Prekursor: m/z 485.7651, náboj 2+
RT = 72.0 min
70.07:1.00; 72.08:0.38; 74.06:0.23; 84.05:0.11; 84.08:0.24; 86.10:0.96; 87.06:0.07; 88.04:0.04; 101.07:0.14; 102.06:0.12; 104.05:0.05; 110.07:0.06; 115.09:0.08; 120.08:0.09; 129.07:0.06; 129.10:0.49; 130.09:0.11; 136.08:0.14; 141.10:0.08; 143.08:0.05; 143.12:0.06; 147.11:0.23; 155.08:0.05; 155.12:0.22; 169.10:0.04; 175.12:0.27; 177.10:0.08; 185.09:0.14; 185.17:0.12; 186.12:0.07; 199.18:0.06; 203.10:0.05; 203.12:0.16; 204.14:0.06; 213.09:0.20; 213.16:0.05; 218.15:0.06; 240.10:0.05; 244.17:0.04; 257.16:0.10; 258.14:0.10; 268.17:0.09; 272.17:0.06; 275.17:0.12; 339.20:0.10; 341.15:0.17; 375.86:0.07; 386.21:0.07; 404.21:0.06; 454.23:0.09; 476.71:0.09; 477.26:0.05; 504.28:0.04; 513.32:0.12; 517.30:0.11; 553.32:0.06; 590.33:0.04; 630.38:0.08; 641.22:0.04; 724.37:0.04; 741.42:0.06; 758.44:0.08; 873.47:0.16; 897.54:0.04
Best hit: GFNVIHQR
Assignment confidence: 80%
Not ruled out: -
Neutral mass: 969.516 Da
Peaks accounted for: [(72.08, "imm V"), (84.05, "imm Q-NH3"), (86.10, "imm L/I"), (87.06, "imm N"), (101.07, "imm Q"), (110.07, "imm H"), (120.08, "imm F"), (175.12, "y1"), (177.10, "a2"), (477.26, "parent-NH3++"), (553.32, "y4")]

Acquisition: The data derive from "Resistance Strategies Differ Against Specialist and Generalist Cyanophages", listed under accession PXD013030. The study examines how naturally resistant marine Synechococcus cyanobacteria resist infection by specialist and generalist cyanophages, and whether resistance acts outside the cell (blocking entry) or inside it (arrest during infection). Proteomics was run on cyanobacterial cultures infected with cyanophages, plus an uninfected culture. Recorded for this sample: organism: Synechococcus; treatment: cyanophage infection. Protein cleavage by trypsin. Fragmentation: HCD; instrument: Q Exactive.